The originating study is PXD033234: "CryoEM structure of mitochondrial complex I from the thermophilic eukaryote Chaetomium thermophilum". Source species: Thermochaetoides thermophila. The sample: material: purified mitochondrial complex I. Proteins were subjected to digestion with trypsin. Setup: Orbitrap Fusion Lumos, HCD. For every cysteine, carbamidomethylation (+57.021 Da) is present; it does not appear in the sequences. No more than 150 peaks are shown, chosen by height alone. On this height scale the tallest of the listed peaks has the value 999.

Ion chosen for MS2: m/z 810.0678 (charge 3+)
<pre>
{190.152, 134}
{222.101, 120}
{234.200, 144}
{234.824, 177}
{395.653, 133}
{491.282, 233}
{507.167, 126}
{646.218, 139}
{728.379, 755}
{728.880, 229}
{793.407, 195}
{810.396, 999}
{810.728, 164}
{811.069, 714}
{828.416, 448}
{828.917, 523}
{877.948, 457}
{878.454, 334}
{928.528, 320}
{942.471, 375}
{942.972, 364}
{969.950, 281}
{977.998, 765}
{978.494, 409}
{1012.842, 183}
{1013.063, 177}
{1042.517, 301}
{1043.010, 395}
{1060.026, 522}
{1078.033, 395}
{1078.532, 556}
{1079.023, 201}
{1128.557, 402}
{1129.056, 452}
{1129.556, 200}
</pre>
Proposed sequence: TATAEAEVAETGRPASAVMQAPNR
Certainty: highly likely, 90%
Modifications: none; Formula: C99H166N32O37S; Calculated mass: 2427.1812 Da; Matched intensity: 60%; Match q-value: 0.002; Precursor neutral mass: 2427.182 Da
Peak assignments:
y14^2	728.38
y14^2+i	728.88
y16^2	828.42
y16^2+i	828.92
y17^2	877.95
y17^2+i	878.45
y18^2	942.47
y18^2+i	942.97
y19^2	978.00
y19^2+i	978.49
y20^2	1042.52
y20^2+i	1043.01
y21^2	1078.03
y21^2+i	1078.53
y22^2	1128.56
y22^2+i	1129.06
y22^2+2i	1129.56